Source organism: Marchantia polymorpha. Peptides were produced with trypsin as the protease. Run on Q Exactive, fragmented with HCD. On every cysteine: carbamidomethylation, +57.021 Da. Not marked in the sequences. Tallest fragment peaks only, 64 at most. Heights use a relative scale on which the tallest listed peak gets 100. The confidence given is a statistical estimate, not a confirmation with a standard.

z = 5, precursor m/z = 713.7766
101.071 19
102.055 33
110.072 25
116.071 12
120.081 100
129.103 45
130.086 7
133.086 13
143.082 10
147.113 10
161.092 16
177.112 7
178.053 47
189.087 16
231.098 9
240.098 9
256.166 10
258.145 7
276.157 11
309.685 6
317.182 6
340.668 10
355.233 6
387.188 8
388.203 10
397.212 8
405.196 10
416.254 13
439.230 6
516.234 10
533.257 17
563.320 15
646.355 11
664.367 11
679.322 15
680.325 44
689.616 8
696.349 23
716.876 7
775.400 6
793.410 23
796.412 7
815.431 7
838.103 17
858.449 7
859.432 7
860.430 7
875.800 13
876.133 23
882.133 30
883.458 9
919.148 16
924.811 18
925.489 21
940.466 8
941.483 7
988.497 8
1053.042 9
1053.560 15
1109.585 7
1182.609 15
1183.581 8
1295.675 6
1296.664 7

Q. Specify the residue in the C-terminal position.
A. K = lysine.

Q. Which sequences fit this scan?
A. STKVFTEQAENLLKEAITEHIELFLFQEEK
Estimated probability: 99%

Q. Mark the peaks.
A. 147.113 = y1+, 276.157 = y2+, 405.196 = y3+, 533.257 = y4+, 680.325 = y5+, 340.668 = y5++, 940.466 = y7+, 1053.560 = y8+, 1182.609 = y9+, 1295.675 = y10+, 716.876 = y11++, 988.497 = y16++, 815.431 = y20+++, 858.449 = y21+++, 882.133 = y22+++, 189.087 = b2+, 317.182 = b3+, 416.254 = b4+, 563.320 = b5+, 664.367 = b6+, 793.410 = b7+, 397.212 = b7++, 838.103 = b22+++, 875.800 = b23+++, 924.811 = b24+++, 129.103 = y1-H2O+, 130.086 = y1-NH3+, 258.145 = y2-H2O+, 387.188 = y3-H2O+, 516.234 = y4-NH3+, 646.355 = b6-H2O+, 775.400 = b7-H2O+, 388.203 = b7-H2O++, 161.092 = a2+, 231.098 = int(TE), 101.071 = Q immonium, 102.055 = E immonium, 110.072 = H immonium, 120.081 = F immonium, 876.133 = b23+++ iso1

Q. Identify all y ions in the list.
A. y1, y2, y3, y4, y5, y7, y8, y9, y10, y11, y16, y20, y21 and y22.

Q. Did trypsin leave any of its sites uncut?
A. 2 (after K3 and K14).

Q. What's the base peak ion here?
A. Peak m/z 120.081 -> F immonium: the immonium ion of phenylalanine.

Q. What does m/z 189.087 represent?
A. What appears at m/z 189.087 is b2+, namely the first 2 residues (ST), charge 1+.